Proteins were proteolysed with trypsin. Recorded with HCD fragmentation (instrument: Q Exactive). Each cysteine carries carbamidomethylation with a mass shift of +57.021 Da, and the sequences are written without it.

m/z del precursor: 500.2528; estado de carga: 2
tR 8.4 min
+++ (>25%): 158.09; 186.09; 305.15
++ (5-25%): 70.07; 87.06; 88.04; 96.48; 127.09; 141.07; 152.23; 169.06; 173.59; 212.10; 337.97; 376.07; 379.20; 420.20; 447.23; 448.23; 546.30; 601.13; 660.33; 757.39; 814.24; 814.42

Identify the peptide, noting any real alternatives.
NAGPNVNSAR
Confidence: 0.99

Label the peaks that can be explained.
70.07 -> imm P, 87.06 -> a1, 158.09 -> a2, 169.06 -> b2-NH3, 186.09 -> b2, 212.10 -> int(PN), 379.20 -> y7²⁺, 447.23 -> y4, 546.30 -> y5, 660.33 -> y6, 757.39 -> y7, 814.42 -> y8

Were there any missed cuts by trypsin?
No missed cleavages.

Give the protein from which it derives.
Peroxidase 53 (PER53, Q42578, Arabidopsis thaliana), residues 96 to 105; number of other genes with the same peptide: 2.